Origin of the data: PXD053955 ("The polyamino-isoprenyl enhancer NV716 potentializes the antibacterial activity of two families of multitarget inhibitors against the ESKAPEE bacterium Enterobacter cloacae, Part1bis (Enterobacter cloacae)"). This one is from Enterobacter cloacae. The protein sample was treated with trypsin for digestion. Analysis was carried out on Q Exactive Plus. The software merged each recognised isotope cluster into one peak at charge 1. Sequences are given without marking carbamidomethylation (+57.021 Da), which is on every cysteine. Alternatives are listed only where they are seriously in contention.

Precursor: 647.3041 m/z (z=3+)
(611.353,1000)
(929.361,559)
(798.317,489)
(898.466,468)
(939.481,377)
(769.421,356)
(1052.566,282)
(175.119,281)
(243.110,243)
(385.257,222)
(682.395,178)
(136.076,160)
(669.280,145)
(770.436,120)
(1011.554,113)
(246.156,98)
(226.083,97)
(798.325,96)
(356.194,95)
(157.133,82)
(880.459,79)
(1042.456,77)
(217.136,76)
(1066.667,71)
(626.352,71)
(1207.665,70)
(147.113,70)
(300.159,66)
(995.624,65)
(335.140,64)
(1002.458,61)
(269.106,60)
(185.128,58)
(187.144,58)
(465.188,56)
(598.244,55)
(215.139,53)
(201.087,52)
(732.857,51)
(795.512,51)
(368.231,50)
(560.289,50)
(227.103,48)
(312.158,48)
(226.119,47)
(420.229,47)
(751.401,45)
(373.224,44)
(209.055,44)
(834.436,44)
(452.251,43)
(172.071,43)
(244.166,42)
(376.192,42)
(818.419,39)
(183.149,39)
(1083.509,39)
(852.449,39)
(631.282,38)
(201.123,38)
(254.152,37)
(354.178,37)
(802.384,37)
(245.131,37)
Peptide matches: {"MHGGSQAEMIESAPEPIR": 0.99}
Mods: none | Calculated mass: 1938.8928 Da | Error: -1.2 ppm | Bonds covered: 11 of 17 | Source protein: DNA 3'-5' helicase (helD, A0A7H8UII8) | Protein positions: 365-382 | Organism: Enterobacter cloacae | Observed mass: 1938.890 Da
Labelled peaks: 611.353 y5, 929.361 b9, 798.317 b8, 898.466 y8, 769.421 y7, 175.119 y1, 385.257 y3, 682.395 y6, 669.280 b7, 1011.554 y9, 880.459 y8-H2O, 1042.456 b10, 217.136 internal MI-CO, 335.140 b7++, 269.106 b2, 465.188 b9++, 598.244 b6, 201.087 internal AE, 368.231 y3-NH3, 227.103 internal PE, 751.401 y7-H2O, 245.131 internal MI